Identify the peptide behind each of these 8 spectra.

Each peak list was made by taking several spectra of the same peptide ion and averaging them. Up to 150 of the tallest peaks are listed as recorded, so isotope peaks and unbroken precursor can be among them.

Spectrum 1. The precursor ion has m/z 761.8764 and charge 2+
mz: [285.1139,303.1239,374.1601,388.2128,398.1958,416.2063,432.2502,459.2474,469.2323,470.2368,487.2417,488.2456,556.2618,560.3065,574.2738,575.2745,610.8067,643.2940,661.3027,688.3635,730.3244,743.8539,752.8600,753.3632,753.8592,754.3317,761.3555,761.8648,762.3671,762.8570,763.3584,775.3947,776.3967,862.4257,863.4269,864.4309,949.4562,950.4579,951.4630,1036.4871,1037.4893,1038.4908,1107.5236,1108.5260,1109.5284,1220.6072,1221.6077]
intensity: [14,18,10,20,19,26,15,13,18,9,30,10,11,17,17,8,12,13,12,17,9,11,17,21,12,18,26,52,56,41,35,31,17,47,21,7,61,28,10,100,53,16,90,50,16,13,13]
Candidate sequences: {"GSSALASSSSQQGSIR": "99%"}
Peak identities:
1036.4871  y10
1107.5236  y11
949.4562  y9
762.3671  precursor^2+i
1037.4893  y10+i
761.8648  precursor^2
1108.5260  y11+i
862.4257  y8
762.8570  precursor^2+2i
763.3584  precursor^2+3i
775.3947  y7
487.2417  b6
950.4579  y9+i
416.2063  b5
863.4269  y8+i
753.3632  precursor-H2O^2+i
388.2128  a5
398.1958  b5-H2O
303.1239  b4
469.2323  b6-H2O
574.2738  b7
560.3065  y5
752.8600  precursor-H2O^2
688.3635  y6
776.3967  y7+i
1109.5284  y11+2i
1038.4908  y10+2i
432.2502  y4
285.1139  b4-H2O
1220.6072  y12
459.2474  a6
1221.6077  y12+i
643.2940  b8-H2O
610.8067  y12^2
661.3027  b8
753.8592  precursor-H2O^2+2i
556.2618  b7-H2O
488.2456  b6+i
951.4630  y9+2i
470.2368  b6-H2O+i
730.3244  b9-H2O
575.2745  b7+i
864.4309  y8+2i

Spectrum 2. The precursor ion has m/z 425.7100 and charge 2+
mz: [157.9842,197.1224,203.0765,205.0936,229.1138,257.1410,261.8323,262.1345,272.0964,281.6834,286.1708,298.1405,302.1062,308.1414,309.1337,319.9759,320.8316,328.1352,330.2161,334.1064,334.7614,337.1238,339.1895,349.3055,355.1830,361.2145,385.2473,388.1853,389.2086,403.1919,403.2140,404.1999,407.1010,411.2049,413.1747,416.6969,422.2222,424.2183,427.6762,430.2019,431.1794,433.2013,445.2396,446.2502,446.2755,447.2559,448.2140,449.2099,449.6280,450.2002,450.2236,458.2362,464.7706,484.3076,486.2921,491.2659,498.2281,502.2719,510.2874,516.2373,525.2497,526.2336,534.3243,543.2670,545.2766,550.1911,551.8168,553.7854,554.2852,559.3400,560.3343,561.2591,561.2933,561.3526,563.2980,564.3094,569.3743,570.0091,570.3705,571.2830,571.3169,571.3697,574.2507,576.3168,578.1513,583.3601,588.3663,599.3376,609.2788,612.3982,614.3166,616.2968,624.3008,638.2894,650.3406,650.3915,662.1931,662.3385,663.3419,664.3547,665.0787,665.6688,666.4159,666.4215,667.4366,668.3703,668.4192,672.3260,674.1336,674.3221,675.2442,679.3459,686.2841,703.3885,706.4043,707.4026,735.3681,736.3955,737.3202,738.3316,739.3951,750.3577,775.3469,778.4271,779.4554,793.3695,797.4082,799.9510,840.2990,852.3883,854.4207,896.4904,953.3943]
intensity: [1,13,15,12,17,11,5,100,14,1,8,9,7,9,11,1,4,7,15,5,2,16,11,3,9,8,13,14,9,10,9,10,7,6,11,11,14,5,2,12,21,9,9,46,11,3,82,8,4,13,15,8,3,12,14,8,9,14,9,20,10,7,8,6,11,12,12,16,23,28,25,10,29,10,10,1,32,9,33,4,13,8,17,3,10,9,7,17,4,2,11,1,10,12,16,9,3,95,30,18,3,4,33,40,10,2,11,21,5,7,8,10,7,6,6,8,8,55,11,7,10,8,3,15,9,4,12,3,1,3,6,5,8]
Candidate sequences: {"GMTLWDK": "99%"}
Peak identities:
262.1345  y2
662.3385  y5
448.2140  y3
663.3419  y5+i
561.2933  y4
431.1794  y3-NH3
516.2373  int TLWD
664.3547  y5+2i
388.1853  y6-H2O^2
430.2019  y3-H2O
416.6969  precursor-H2O^2
403.1919  b4
449.2099  y3+i
686.2841  b6-H2O
793.3695  y6

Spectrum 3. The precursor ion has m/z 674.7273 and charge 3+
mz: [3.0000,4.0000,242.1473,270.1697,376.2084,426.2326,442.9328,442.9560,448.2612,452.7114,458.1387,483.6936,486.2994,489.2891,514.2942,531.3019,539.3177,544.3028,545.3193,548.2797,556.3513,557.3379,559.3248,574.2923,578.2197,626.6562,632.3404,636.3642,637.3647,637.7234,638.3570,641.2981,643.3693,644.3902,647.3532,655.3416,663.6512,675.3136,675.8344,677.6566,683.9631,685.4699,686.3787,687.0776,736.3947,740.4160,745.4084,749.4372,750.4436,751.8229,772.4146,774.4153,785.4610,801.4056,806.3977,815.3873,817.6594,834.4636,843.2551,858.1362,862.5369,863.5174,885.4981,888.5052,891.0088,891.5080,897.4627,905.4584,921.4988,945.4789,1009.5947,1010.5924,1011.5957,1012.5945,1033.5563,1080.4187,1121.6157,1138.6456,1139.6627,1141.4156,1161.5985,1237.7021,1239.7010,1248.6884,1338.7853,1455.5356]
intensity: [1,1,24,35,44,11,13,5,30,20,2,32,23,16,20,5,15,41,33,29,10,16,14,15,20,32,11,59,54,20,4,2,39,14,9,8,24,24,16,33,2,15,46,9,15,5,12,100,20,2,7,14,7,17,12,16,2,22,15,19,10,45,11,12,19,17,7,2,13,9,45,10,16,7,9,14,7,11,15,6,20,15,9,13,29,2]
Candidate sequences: {"GAIPSLFVVEFLLFLAASK": "99%"}
Peak identities:
749.4372  y7
636.3642  y6
686.3787  b7
1009.5947  y9
376.2084  y4
544.3028  int PSLFV
643.3693  int PSLFVV
242.1473  b3
750.4436  y7+i
891.0088  y16^2
891.5080  y16^2+i
489.2891  y5
1139.6627  y10+i
1237.7021  y11
539.3177  b6
1138.6456  y10
426.2326  b5
1010.5924  y9+i
862.5369  y8
1121.6157  y10-NH3
785.4610  b8

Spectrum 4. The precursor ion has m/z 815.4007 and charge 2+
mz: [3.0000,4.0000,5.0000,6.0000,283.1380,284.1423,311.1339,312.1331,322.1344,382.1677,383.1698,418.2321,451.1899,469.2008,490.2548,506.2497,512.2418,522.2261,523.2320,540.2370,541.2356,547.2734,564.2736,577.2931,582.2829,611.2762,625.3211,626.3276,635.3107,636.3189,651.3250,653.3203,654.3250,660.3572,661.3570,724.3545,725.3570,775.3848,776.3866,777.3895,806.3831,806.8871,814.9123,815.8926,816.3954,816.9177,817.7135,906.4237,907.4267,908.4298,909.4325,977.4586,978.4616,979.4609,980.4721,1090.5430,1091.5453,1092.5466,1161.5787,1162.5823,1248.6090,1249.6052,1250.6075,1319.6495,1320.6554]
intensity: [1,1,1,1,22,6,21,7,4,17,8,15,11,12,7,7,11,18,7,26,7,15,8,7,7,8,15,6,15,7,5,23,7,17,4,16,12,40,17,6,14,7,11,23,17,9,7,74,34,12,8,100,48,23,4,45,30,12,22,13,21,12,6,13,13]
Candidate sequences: {"FYASALAMDLEAATR": "99%"}
Peak identities:
977.4586  y9
906.4237  y8
978.4616  y9+i
1090.5430  y10
775.3848  y7
907.4267  y8+i
1091.5453  y10+i
540.2370  b5
653.3203  b6
979.4609  y9+2i
283.1380  a2
1161.5787  y11
1248.6090  y12
311.1339  b2
522.2261  b5-H2O
776.3866  y7+i
660.3572  y6
382.1677  b3
724.3545  b7
625.3211  a6
547.2734  y5
418.2321  y4
635.3107  b6-H2O
806.3831  precursor-H2O^2
1320.6554  y13+i
1162.5823  y11+i
1319.6495  y13
1092.5466  y10+2i
1249.6052  y12+i
908.4298  y8+2i
469.2008  b4
725.3570  b7+i
512.2418  a5
451.1899  b4-H2O
383.1698  b3+i
909.4325  y8+3i
541.2356  b5+i
523.2320  b5-H2O+i
654.3250  b6+i
312.1331  b2+i
636.3189  b6-H2O+i
806.8871  precursor-H2O^2+i
1250.6075  y12+2i
626.3276  a6+i
284.1423  a2+i
777.3895  y7+2i
651.3250  y13-H2O^2
322.1344  int YAS
661.3570  y6+i
980.4721  y9+3i

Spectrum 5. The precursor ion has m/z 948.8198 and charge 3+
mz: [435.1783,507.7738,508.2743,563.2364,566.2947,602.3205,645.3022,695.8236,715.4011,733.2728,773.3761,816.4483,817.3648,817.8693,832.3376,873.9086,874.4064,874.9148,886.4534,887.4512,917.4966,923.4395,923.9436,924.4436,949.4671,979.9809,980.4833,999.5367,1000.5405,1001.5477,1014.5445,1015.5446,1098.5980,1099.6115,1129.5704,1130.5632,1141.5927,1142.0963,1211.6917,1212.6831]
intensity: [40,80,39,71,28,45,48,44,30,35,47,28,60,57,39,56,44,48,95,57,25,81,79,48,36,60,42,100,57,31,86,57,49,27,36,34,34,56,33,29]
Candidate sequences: {"GTFEQPLLIVIGDATC(cam)DPTTLQDALR": "99%"}
Peak identities:
999.5367  b9
886.4534  b8
1014.5445  y9
923.4395  y17^2
507.7738  y9^2
923.9436  y17^2+i
563.2364  b5
979.9809  y18^2
817.3648  y15^2
887.4512  b8+i
1000.5405  b9+i
1015.5446  y9+i
817.8693  y15^2+i
873.9086  y16^2
1142.0963  y21^2+i
1098.5980  b10
924.4436  y17^2+2i
645.3022  y11^2
874.9148  y16^2+2i
773.3761  b7
602.3205  y5
695.8236  y12^2
874.4064  y16^2+i
980.4833  y18^2+i
435.1783  b4
508.2743  y9^2+i
1129.5704  y10
1130.5632  y10+i
1141.5927  y21^2
1211.6917  b11
1001.5477  b9+2i
715.4011  y6
1212.6831  b11+i
816.4483  y7
1099.6115  b10+i
917.4966  y8

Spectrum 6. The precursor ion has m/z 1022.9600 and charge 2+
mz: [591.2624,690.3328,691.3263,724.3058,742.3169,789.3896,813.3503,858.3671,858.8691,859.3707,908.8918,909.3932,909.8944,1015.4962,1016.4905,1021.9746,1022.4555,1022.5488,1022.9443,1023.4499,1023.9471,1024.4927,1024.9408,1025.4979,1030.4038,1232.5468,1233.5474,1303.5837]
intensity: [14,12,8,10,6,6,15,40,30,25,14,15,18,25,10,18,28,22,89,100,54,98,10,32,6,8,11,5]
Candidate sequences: {"EVTPEDAAGC(cam)PEVVSEAER": "90%"}
Peak identities:
1023.4499  precursor^2+i
1022.9443  precursor^2
1023.9471  precursor^2+2i
858.3671  y16^2
858.8691  y16^2+i
1015.4962  y9
859.3707  y16^2+2i
909.8944  y17^2+2i
909.3932  y17^2+i
813.3503  b8
591.2624  y5
908.8918  y17^2
690.3328  y6
1233.5474  y11+i
1016.4905  y9+i
724.3058  b7-H2O
691.3263  y6+i
1232.5468  y11
742.3169  b7
789.3896  y7
1030.4038  b10
1303.5837  y12

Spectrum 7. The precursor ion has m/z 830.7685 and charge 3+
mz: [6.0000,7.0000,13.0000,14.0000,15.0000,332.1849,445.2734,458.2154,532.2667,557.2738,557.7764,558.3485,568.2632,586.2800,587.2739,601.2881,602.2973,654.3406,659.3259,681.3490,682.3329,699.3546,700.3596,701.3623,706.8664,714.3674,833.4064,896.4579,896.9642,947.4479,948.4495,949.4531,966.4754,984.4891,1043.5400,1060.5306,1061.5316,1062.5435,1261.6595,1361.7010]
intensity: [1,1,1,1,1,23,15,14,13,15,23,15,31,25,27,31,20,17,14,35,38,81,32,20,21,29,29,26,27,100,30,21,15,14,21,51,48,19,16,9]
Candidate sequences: {"ENLTQIPSTFVSIINDC(cam)IIANK": "90%"}
Peak identities:
947.4479  y8
699.3546  b6
1060.5306  y9
1061.5316  y9+i
682.3329  b6-NH3
681.3490  b6-H2O
700.3596  b6+i
568.2632  b5-H2O
948.4495  y8+i
833.4064  y7
896.9642  y16^2+i
896.4579  y16^2
586.2800  b5
332.1849  y3
949.4531  y8+2i
701.3623  b6+2i
1062.5435  y9+2i
966.4754  b9-H2O
445.2734  y4
558.3485  y5
458.2154  b4
984.4891  b9
532.2667  int PSTFV

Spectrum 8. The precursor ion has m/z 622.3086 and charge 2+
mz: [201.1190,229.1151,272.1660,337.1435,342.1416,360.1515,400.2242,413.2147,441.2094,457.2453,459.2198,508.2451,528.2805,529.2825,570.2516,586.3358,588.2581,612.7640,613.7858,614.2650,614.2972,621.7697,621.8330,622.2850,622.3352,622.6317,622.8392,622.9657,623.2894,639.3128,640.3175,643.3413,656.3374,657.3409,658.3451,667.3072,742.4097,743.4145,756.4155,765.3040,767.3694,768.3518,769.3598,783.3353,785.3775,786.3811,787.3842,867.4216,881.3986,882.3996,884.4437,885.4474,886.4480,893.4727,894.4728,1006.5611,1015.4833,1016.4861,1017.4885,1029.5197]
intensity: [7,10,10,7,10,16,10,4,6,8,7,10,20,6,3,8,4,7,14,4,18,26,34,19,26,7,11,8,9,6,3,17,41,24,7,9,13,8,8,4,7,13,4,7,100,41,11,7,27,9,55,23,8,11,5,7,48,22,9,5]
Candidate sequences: {"EVMVEQQQPR": "99%"}
Peak identities:
785.3775  y6
884.4437  y7
1015.4833  y8
656.3374  y5
786.3811  y6+i
657.3409  y5+i
885.4474  y7+i
1016.4861  y8+i
528.2805  y4
614.2972  precursor-NH3^2+i
360.1515  b3
613.7858  precursor-NH3^2
768.3518  y6-NH3
787.3842  y6+2i
272.1660  y2
342.1416  b3-H2O
229.1151  b2
400.2242  y3
508.2451  y8^2
1017.4885  y8+2i
886.4480  y7+2i
767.3694  y6-H2O
658.3451  y5+2i
459.2198  b4
201.1190  a2
867.4216  y7-NH3
639.3128  y5-NH3
529.2825  y4+i
441.2094  b4-H2O
769.3598  y6-NH3+i
588.2581  b5
570.2516  b5-H2O
640.3175  y5-NH3+i

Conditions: The sample analysed here came from Zea mays. Fragmentation = CID.